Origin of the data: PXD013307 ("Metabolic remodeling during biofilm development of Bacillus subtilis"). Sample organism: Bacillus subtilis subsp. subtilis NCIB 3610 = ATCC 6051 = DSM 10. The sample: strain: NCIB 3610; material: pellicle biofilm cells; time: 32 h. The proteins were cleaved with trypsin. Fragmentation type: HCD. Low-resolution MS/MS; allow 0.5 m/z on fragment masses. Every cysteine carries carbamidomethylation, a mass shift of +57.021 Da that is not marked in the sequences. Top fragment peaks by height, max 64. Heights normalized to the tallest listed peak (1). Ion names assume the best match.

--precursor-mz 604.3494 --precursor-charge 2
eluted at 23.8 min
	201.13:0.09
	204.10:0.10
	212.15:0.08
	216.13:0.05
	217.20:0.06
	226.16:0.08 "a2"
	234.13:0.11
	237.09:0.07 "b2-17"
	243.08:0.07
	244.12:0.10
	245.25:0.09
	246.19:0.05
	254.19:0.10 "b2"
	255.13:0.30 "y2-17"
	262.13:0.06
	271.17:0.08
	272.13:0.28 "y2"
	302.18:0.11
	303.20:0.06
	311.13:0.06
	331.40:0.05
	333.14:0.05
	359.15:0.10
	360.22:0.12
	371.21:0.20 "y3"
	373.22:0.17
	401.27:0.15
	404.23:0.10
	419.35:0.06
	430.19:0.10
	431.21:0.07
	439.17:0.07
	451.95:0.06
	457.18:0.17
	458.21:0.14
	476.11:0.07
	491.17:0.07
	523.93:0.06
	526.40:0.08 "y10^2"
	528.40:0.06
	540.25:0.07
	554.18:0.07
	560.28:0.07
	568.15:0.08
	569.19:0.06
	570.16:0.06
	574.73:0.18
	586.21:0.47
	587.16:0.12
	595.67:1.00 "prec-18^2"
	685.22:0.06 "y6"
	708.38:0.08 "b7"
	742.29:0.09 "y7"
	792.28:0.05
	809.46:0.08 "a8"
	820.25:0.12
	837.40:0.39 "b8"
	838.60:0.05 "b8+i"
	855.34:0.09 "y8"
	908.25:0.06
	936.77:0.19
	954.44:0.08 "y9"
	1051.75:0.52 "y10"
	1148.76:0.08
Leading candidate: RPVIGGQEVPR, 99%
Modifications: none; Molecular formula: C52H90N18O15; Precursor error: +0.8 ppm; Share of listed intensity explained: 44%; Protein: Polyketide synthase PksM (pksM, P40872); Position in protein: 2704-2714; Precursor neutral mass: 1206.684 Da